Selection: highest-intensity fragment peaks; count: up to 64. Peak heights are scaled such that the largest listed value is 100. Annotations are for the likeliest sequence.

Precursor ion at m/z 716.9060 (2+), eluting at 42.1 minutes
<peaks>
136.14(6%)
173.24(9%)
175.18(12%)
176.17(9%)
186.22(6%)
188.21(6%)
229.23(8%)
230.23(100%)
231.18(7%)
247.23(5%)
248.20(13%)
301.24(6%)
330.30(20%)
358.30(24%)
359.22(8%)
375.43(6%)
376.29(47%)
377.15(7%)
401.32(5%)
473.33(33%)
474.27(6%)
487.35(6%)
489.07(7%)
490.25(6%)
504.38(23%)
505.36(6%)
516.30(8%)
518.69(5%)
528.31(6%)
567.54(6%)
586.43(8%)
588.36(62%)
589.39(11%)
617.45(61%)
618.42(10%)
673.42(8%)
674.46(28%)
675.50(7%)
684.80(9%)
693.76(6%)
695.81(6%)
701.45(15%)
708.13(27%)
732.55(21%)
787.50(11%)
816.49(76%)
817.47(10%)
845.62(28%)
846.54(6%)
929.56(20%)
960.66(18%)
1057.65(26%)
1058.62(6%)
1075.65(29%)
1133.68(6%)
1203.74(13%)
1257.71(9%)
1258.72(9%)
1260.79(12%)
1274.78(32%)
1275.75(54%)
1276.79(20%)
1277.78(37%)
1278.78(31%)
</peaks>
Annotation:
| m/z | ion |
|---|---|
| 376.29 | y1 |
| 504.38 | y2 |
| 617.45 | y3 |
| 732.55 | y4 |
| 845.62 | y5 |
| 960.66 | y6 |
| 1075.65 | y7 |
| 358.30 | b1 |
| 473.33 | b2 |
| 588.36 | b3 |
| 701.45 | b4 |
| 816.49 | b5 |
| 929.56 | b6 |
| 1057.65 | b7 |
| 487.35 | y2-NH3 |
| 330.30 | a1 |
| 673.42 | a4 |
| 708.13 | p-H2O++ |
| 377.15 | y1 13C |
| 474.27 | b2 13C |
| 505.36 | y2 13C |
| 589.39 | b3 13C |
| 618.42 | y3 13C |
| 817.47 | b5 13C |
| 846.54 | y5 13C |
Shortlist:
- [+229.1629]-QDDIDLQK[+229.1629]	0.99
Calculated mass: 1431.7975 Da | Explained intensity: 52% | Backbone bonds with an ion: 7 of 7 | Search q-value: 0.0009 | Protein: Telomeric repeat-binding factor 2-interacting protein 1 (TERF2IP, Q9NYB0) | Residues: 365-372 | Neutral mass: 1431.797 Da | Order not fixed by the main ion series: none

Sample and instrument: organism=Homo sapiens. Proteolysis was carried out with trypsin. Setup: Orbitrap Fusion, HCD. MS2 resolution: low (0.5 m/z tolerance).